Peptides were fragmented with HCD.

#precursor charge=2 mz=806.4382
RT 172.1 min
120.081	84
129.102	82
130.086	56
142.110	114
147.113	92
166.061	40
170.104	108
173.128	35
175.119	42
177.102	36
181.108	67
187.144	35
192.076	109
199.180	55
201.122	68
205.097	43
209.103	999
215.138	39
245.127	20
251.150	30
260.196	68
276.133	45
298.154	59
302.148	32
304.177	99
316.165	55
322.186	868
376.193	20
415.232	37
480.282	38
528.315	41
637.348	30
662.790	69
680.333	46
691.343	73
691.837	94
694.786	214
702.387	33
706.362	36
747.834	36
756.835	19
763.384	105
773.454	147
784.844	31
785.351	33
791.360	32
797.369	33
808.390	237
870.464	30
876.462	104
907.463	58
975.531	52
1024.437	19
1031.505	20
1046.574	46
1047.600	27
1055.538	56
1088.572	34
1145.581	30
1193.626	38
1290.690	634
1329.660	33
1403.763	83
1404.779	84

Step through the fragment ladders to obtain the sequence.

The precursor has m/z 806.4382 and charge 2+, which gives a neutral mass of 1610.862 Da.

y ladder as read from the C-terminus, with water plus a proton (19.018) as the base:
y1 147.113: +128.095 = K
y2 260.196: +113.083 = L/I
y? 706.362: +446.166 = an unresolved gap
y? 763.384: +57.022 = G
y? 876.462: +113.078 = L/I
y? 975.531: +99.069 = V
y? 1046.574: +71.043 = A
y? 1193.626: +147.052 = F
y? 1290.690: +97.064 = P
y? 1403.763: +113.073 = L/I
Step from the last y ion to MH+: 208.11 = a gap (could be A + H, in either order)

b series (read from the N-terminus; start 1.007, a proton):
b2 209.103: +208.096 = a gap (could be A + H, in either order)
b3 322.186: +113.083 = L/I
b? 637.348: +315.162 = an unresolved gap

Partial sequence: (208.096 Da)LPFAVLG(446.166 Da)LK. Each L may be isoleucine.

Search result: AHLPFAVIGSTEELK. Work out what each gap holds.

AH accounts for the 208.096 gap (calc. 208.096).
STEE accounts for the 446.166 gap (calc. 446.165).
The peptide's calculated mass is 1610.867 Da.

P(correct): 0.99
Fragment ions: 120.081 = Imm-F | 129.102 = y1-H2O | 130.086 = y1-NH3 | 147.113 = y1 | 181.108 = a2 | 209.103 = b2 | 245.127 = internal-PF | 251.150 = internal-HL | 260.196 = y2 | 304.177 = b3-H2O | 316.165 = internal-PFA | 322.186 = b3 | 415.232 = internal-PFAV | 528.315 = internal-PFAVI | 637.348 = b6 | 702.387 = y13^2 | 706.362 = y6 | 763.384 = y7 | 876.462 = y8 | 975.531 = y9 | 1046.574 = y10 | 1193.626 = y11 | 1290.690 = y12 | 1403.763 = y13 | 1404.779 = y13 13C